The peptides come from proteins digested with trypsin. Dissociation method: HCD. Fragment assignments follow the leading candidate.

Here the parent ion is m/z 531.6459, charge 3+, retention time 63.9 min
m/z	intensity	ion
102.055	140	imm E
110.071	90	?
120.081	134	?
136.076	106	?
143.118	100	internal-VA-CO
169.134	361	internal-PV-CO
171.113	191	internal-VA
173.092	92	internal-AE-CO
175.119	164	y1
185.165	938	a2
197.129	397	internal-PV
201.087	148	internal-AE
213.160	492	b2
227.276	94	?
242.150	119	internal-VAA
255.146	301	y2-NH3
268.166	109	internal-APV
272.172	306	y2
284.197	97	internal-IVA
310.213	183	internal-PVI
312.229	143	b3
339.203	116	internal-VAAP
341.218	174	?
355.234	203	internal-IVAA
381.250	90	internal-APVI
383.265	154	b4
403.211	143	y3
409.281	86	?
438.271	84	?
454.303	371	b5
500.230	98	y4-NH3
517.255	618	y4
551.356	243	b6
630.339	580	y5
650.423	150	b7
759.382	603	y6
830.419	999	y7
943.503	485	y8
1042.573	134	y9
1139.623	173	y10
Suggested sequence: VIVAAPVIAELNMPR, probability 0.99
PTMs: none
Calculated monoisotopic mass: 1591.9120 Da
Precursor error: +2.4 ppm
Share of listed intensity explained: 92%
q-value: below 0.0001
Neutral mass: 1591.916 Da
Order not fixed by the main ion series: V1-I2